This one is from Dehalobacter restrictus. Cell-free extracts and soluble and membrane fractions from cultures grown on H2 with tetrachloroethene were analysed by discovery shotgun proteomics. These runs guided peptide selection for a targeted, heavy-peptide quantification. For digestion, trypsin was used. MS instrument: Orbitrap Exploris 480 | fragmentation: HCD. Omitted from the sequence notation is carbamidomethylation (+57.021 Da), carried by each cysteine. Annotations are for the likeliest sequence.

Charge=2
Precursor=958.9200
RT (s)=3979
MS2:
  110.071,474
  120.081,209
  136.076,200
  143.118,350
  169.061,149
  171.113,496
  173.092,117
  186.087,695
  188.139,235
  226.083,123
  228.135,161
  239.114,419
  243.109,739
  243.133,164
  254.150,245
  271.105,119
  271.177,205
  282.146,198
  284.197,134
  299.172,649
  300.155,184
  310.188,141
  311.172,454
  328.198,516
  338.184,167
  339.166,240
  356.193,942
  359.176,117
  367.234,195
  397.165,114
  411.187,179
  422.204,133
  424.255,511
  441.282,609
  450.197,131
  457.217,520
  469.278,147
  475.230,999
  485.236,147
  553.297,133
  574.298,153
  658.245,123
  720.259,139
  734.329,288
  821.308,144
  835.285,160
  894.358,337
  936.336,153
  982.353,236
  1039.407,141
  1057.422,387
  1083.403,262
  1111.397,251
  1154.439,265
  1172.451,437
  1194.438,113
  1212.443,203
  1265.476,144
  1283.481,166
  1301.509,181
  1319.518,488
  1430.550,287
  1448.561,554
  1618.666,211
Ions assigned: 475.230: y4+, 574.298: y5+ +V, 734.329: y6+ +C, 894.358: y7+ +C, 1057.422: y8+ +Y, 1172.451: y9+ +D, 1319.518: y10+ +F, 1448.561: y11+ +E, 1618.666: y13+ +GI, 171.113: b2+ +IG, 299.172: b3+ +Q, 356.193: b4+ +G, 469.278: b5+ +I, 457.217: y4-H2O+, 1039.407: y8-H2O+, 1154.439: y9-H2O+, 1301.509: y10-H2O+, 1430.550: y11-H2O+, 282.146: b3-NH3+, 338.184: b4-H2O+, 339.166: b4-NH3+, 143.118: a2+, 271.177: a3+, 328.198: a4+, 441.282: a5+, 173.092: int. TA, 186.087: int. GQ, 239.114: int. HT, 243.109: int. GQG, 243.133: int. IE, 300.155: int. GIE, 397.165: int. CVH, 110.071: H immonium, 120.081: F immonium, 136.076: Y immonium
Likeliest peptide: IGQGIEFDYCCVHTAF - very strong
Calculated mass: 1915.8233 Da
Precursor mass error: +1.1 ppm
Explained intensity: 71%
Cleavages seen: 11 of 15
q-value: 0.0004
From protein: Carbamoyl-phosphate synthase large subunit (carB, A0A857DFD0)
Peptide ends: one end was not made by the enzyme
Order not shown by the fragments: I1-G2, H13-F16